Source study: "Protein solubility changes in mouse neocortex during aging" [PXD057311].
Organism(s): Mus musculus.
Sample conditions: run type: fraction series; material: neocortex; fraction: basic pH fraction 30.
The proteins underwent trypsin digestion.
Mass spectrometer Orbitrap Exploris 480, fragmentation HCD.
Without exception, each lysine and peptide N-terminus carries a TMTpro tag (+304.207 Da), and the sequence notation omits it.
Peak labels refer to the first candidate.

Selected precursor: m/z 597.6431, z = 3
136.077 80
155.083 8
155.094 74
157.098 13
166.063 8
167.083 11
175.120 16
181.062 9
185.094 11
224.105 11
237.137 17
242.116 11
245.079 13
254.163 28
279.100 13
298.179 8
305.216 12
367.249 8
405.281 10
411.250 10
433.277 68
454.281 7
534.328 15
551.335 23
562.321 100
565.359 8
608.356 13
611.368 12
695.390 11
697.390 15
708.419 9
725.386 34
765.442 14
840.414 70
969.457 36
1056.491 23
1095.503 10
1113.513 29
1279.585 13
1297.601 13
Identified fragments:
ion	m/z
y1 +R	175.120
y3 +VH	411.250
y5 +SI	611.368
y6 +P	708.419
y7 +G	765.442
b1 +Q	433.277
b2 +E	562.321
b3 +Y	725.386
b4 +D	840.414
b5 +E	969.457
a1	405.281
a2	534.328
a3	697.390
internal GP	155.083
internal PS-CO	157.098
internal PS-H2O	167.083
internal PS	185.094
internal GPS-H2O	224.105
internal VH	237.137
internal GPS	242.116
internal DE	245.079
internal YD	279.100
internal PSI	298.179
imm Y	136.077
whole tag	305.216
Suggested sequence: QEYDEGGPSIVHR
Reliability: very high
PTMs: only the fixed ones | Elemental formula: C71[13C]7H120N20[15N]2O26 | Precursor mass error: +8.6 ppm | Backbone bonds with an ion: 10 of 12 | Source protein: ACTA protein (Acta2, Q3U122) | Location: 362-374 | Residues the ladder does not order: S9-I10, V11-H12